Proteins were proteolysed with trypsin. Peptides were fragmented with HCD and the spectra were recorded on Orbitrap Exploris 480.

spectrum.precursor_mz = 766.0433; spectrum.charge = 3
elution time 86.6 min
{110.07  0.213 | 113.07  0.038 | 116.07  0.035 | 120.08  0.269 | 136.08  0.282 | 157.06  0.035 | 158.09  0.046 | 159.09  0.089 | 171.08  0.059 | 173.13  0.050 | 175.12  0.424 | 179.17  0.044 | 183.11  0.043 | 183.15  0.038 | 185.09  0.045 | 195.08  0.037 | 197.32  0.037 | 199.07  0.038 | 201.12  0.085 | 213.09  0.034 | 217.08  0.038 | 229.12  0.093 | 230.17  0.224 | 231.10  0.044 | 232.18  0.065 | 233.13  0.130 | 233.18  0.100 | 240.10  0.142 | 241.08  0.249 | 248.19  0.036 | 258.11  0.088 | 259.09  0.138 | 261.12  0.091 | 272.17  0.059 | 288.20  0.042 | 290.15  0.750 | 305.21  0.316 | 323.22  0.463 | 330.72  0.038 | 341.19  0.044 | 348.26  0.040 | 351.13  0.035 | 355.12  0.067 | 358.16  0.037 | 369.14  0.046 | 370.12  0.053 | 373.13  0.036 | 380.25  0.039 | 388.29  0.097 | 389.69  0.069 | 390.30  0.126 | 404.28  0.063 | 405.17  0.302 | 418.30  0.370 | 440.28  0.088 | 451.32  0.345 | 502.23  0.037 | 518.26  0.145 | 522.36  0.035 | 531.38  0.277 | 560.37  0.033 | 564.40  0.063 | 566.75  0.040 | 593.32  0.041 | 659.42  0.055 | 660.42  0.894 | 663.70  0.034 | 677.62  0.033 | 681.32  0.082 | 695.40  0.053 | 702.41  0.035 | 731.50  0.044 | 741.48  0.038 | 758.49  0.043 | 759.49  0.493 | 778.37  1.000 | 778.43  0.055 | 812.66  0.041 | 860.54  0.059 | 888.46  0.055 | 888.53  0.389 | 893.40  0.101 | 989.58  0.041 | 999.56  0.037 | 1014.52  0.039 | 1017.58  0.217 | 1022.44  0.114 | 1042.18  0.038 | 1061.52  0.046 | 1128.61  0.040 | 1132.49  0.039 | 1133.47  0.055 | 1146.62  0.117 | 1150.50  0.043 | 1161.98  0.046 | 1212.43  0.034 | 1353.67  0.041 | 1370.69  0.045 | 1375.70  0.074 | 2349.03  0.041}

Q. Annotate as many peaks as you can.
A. 175.12 (y1+ +R); 290.15 (y2+ +D); 405.17 (y3+ +N(deam)); 518.26 (y4+ +L); 681.32 (y5+ +Y); 778.37 (y6+ +P); 389.69 (y6++); 893.40 (y7+ +D); 1022.44 (y8+ +E); 1150.50 (y9+ +Q); 418.30 (b1+ +(tmtpro)-I); 531.38 (b2+ +I); 660.42 (b3+ +E); 759.49 (b4+ +V); 888.53 (b5+ +E); 1017.58 (b6+ +E); 1146.62 (b7+ +E); 158.09 (y1-NH3+); 1132.49 (y9-H2O+); 1133.47 (y9-NH3+); 566.75 (y9-H2O++); 741.48 (b4-H2O+); 999.56 (b6-H2O+); 1128.61 (b7-H2O+); 390.30 (a1+); 731.50 (a4+); 860.54 (a5+); 989.58 (a6+); 185.09 (int(DP-CO)); 201.12 (int(EV-CO)); 213.09 (int(DP)); 229.12 (int(EV)); 231.10 (int(EE-CO)); 233.13 (int(PY-CO)); 240.10 (int(EQ-H2O)); 241.08 (int(EE-H2O)); 258.11 (int(EQ)); 259.09 (int(EE)); 261.12 (int(PY)); 355.12 (int(QED-H2O)); 358.16 (int(EVE)); 373.13 (int(QED)); 136.08 (Imm-Y); 305.21 (tag ion)

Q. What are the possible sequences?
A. (tmtpro)-IIEVEEEQEDPYLN(deam)DR [0.99]

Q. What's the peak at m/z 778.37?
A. m/z 778.37 is assigned as y6+, that is, the last 6 residues (PYLNDR), charge 1+.

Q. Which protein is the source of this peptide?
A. Fibulin-1 (FBLN1, P23142), residues 164 to 179.

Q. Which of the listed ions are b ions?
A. b1, b2, b3, b4, b5, b6 and b7.